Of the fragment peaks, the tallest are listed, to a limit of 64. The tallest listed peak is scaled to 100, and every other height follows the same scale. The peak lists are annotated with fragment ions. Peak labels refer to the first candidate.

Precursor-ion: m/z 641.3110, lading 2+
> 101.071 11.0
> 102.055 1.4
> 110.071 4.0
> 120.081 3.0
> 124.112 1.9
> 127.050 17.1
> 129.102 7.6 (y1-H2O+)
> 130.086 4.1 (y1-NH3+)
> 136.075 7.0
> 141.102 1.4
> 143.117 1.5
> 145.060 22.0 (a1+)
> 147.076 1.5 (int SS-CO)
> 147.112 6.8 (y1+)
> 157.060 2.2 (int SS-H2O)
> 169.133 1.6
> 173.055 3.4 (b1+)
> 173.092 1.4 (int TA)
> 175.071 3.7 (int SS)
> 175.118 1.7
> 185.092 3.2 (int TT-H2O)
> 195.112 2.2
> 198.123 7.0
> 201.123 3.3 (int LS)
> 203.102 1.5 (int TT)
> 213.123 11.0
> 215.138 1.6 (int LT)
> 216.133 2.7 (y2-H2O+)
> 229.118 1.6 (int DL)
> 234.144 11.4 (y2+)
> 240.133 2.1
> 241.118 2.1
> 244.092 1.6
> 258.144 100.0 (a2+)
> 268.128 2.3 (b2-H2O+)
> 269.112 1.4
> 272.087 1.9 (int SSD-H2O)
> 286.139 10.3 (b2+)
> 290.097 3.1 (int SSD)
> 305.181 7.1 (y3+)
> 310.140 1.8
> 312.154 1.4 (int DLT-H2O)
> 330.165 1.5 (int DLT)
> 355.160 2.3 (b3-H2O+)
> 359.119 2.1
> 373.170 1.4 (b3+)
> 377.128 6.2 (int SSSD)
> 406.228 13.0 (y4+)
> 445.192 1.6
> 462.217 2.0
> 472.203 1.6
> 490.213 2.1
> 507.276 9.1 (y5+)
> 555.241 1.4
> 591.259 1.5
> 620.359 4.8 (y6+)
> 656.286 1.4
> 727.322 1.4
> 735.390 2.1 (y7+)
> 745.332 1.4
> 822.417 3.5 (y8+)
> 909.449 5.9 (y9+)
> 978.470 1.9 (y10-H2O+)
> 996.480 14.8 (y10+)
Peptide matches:
1. [Carbamidomethyl]-DLSSSDLTTASK (70%)
2. D[Carbamidomethyl]LSSSDLTTASK (15%)
Precursor neutral mass: 1280.607 Da

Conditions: Species sampled: Rattus norvegicus. Experimental condition: method: nanoLC-MS/MS, data-dependent acquisition, label-free. Cleavage enzyme: trypsin.